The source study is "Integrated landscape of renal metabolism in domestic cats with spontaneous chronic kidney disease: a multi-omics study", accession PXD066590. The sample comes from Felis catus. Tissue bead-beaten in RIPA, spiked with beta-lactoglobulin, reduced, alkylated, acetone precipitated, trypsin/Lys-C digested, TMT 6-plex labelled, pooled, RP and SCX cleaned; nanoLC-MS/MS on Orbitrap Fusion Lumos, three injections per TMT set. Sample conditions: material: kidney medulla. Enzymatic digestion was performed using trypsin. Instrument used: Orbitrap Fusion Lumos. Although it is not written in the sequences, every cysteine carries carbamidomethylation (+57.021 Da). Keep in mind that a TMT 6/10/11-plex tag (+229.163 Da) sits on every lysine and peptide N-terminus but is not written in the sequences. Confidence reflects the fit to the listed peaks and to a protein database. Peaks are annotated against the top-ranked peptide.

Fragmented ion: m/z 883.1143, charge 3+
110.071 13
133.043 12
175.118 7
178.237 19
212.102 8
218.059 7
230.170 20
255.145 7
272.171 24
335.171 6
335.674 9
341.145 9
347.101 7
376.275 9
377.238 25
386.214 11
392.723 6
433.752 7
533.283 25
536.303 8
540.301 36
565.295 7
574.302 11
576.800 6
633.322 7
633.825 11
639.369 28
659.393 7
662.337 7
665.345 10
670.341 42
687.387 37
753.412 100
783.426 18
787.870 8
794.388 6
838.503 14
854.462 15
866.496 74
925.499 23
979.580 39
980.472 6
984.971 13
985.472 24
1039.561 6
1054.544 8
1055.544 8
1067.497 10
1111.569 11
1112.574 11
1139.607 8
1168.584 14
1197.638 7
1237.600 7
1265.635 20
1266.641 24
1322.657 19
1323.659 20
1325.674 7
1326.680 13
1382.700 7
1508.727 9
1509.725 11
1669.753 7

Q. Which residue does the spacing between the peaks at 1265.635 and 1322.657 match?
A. Spacing 57.022 -> glycine (G), residue mass 57.021.

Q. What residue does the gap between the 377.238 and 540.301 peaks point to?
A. Gap 163.063: tyrosine (Y), residue mass 163.063.

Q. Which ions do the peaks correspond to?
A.
- 110.071: H immonium
- 133.043: C(cam) immonium
- 175.118: y1
- 212.102: internal NP
- 218.059: internal CG
- 230.170: whole tag
- 255.145: y2-NH3
- 272.171: y2
- 335.674: y5²⁺
- 341.145: internal GEGP
- 347.101: internal CGE
- 377.238: b1
- 386.214: y3
- 533.283: y4
- 540.301: b2
- 633.322: y12²⁺
- 633.825: y12²⁺ isotope
- 639.369: b3
- 670.341: y5
- 753.412: b4
- 783.426: y6
- 838.503: a5
- 854.462: y7
- 866.496: b5
- 925.499: y8
- 979.580: b6
- 1054.544: y9
- 1055.544: y9 isotope
- 1111.569: y10
- 1112.574: y10 isotope
- 1139.607: b7
- 1168.584: y11
- 1265.635: y12
- 1266.641: y12 isotope
- 1322.657: y13
- 1323.659: y13 isotope
- 1325.674: b9
- 1382.700: b10
- 1508.727: y15
- 1509.725: y15 isotope

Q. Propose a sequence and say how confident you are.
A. FYVNLLCGEGPGGEAALHFNPR 0.99

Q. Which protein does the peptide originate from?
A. Galectin (A0ABI8AAP9), residues 36 to 57.

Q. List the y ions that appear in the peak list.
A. y1, y2, y3, y4, y5, y6, y7, y8, y9, y10, y11, y12, y13 and y15.

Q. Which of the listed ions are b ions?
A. b1, b2, b3, b4, b5, b6, b7, b9 and b10.

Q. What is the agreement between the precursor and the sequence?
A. The expected m/z is 883.1145, making the error -0.2 ppm.